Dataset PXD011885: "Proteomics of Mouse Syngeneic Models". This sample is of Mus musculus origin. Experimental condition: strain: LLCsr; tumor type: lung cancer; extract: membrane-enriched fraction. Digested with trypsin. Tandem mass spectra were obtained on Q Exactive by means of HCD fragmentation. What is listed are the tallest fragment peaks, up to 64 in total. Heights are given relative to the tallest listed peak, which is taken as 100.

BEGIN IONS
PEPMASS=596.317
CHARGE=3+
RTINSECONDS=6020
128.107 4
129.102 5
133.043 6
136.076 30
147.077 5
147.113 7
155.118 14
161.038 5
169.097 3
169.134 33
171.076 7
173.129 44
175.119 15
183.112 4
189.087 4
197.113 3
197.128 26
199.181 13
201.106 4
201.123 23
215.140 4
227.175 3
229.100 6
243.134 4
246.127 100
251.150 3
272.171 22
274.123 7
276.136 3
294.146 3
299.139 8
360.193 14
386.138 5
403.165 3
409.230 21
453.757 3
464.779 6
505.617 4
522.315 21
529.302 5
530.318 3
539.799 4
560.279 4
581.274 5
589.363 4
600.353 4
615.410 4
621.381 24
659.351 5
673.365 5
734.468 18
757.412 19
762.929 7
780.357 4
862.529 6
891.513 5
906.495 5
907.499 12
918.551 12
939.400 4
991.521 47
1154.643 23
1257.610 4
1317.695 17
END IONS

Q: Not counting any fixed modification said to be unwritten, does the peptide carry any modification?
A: Yes, carbamidomethylation on C1.

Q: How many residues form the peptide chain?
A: It has 14 residues.

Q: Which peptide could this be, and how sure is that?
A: {"C(cam)LPVYYEQLVLHPR": "99%"}

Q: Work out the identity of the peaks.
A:
* 133.043 = a1
* 136.076 = imm(Y)
* 169.134 = int PV-28
* 175.119 = y1
* 197.128 = int PV
* 246.127 = a2
* 251.150 = int LH
* 272.171 = y2
* 274.123 = b2
* 360.193 = int PVY
* 409.230 = y3
* 522.315 = y4
* 621.381 = y5
* 659.351 = y10(2+)
* 734.468 = y6
* 757.412 = y12(2+)
* 780.357 = int PVYYEQ
* 862.529 = y7
* 1154.643 = y9
* 1317.695 = y10